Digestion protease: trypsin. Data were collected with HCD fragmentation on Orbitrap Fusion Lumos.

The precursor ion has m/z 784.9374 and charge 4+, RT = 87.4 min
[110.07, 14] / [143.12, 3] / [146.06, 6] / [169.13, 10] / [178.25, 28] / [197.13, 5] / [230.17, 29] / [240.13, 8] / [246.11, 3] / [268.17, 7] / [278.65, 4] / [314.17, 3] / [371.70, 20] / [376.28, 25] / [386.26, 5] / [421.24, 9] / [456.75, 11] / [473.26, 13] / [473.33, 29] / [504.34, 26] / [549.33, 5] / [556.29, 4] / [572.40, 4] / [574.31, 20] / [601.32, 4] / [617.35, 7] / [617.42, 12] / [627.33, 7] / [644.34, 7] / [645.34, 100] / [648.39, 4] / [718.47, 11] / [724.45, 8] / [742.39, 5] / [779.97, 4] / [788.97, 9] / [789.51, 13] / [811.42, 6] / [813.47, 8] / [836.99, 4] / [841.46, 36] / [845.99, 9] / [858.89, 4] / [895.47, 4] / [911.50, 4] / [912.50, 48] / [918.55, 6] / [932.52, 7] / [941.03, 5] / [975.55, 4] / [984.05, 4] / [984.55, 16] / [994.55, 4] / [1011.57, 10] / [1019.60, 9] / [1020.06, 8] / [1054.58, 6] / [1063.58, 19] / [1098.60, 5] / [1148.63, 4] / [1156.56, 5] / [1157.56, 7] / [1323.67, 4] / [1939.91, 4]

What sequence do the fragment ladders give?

For the precursor at m/z 784.9374 in charge state 4+, the neutral mass is 3135.720 Da.

y ladder, starting at 19.018 for water plus a proton, read from the C-terminus:
y1 376.28: +357.26 = K(+229.16)
y2 504.34: +128.06 = Q
y3 617.42: +113.08 = L/I
y4 718.47: +101.05 = T
y5 789.51: +71.04 = A
y6 918.55: +129.04 = E
y7 1019.60: +101.05 = T
MH+ exceeds the last y ion by 2117.13, corresponding to a gap of unknown composition

Reading from the N-terminal end, the b series starts at a proton (1.007):
b2 473.26: +472.25 = tentatively D + Q, or E + N, or G + W, after taking off the terminal +229.16, order unknown
b3 574.31: +101.05 = T
b4 645.34: +71.03 = A
b5 742.39: +97.05 = P
b6 841.46: +99.07 = V
b7 912.50: +71.04 = A
b8 1011.57: +99.07 = V
b9 1098.60: +87.03 = S

b 1098.60 plus y 1019.60 differs from the neutral mass plus two protons by 1019.54 = a gap of unknown composition

The steps fix <gap 472.25>TAPVAVS<gap 1019.54>TEATLQK[TMT6plex], where a mass stands for residues that they leave open. Any L could be I.

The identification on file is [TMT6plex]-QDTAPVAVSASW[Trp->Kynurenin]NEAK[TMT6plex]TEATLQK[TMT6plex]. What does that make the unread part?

- [TMT6plex]-QD: calculated 472.248, observed 472.25
- ASW[Trp->Kynurenin]NEAK[TMT6plex]: calculated 1019.524, observed 1019.54
Calculated mass 3135.702 Da; observed 3135.720 Da.

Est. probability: 90%
Fragment ions: 645.34 = b4+, 912.50 = b7+, 841.46 = b6+, 230.17 = tag ion, 504.34 = y2+, 376.28 = y1+, 574.31 = b3+, 1063.58 = y15++, 984.55 = y13++, 473.26 = b2+, 789.51 = y5+, 617.42 = y3+, 718.47 = y4+, 1011.57 = b8+, 169.13 = internal PV-CO, 845.99 = y11++, 1019.60 = y7+, 788.97 = y10++, 813.47 = a6+, 724.45 = y9++, 1020.06 = y14++, 932.52 = y12-NH3++, 268.17 = internal APV, 627.33 = b4-H2O+, 617.35 = a4+, 918.55 = y6+, 1054.58 = y15-H2O++, 742.39 = b5+, 1098.60 = b9+, 197.13 = internal PV, 941.03 = y12++, 975.55 = y13-H2O++, 836.99 = y11-H2O++, 895.47 = b7-NH3+, 556.29 = b3-H2O+, 994.55 = b8-NH3+, 779.97 = y10-H2O++, 1148.63 = y17++, 246.11 = internal SAS